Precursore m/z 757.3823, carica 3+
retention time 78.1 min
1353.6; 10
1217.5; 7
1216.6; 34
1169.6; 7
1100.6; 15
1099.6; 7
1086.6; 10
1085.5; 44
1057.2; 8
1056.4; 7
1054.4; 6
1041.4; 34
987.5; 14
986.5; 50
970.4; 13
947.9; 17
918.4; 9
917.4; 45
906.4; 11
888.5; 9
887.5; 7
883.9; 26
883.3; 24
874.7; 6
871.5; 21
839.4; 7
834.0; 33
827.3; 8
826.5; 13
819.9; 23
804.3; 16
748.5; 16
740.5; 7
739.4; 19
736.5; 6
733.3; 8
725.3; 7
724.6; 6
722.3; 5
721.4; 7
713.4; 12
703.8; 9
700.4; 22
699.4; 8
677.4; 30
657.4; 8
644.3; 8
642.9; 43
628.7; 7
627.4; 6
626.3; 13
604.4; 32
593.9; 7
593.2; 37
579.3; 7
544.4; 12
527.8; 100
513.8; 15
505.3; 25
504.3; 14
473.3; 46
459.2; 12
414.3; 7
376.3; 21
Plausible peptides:
  [+229.1629]-NDANC[+57.0215]IHMVDN[-17.0265]GIVEK[+229.1629] | 70%
  none of these | 30%
Identified fragments: y1 at 376.3; y2 at 505.3; y3 at 604.4; y6 at 871.5; y7 at 986.5; y8 at 1085.5; y9 at 1216.6; y10 at 1353.6; y10++ at 677.4; y14++ at 906.4; b2 at 459.2; b4 at 644.3; b5 at 804.3; b6 at 917.4; b7 at 1054.4; b7++ at 527.8; b8++ at 593.2; b9++ at 642.9; b13++ at 834.0; b14++ at 883.3; b15++ at 947.9; y4-H2O at 699.4; b4-H2O at 626.3; b10++ or y4-NH3 at 700.4; b4-H2O 13C at 627.4; b6 13C at 918.4; y7 13C at 987.5; y8 13C at 1086.6; y9 13C at 1217.5

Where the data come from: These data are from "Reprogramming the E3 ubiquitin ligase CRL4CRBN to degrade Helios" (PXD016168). organism=Homo sapiens. The sample: run type: fraction series; strain: Jurkat; material: cells; health: T-cell acute lymphoblastic leukemia cell line; time: 4 hours; tmt channels: vehicle (DMSO) x3, ALV1 1 µM, ALV2 1 µM; fraction: 5. enzyme=trypsin. Setup: Orbitrap Fusion Lumos, CID. Fragment masses are of low resolution, good to about 0.5 m/z.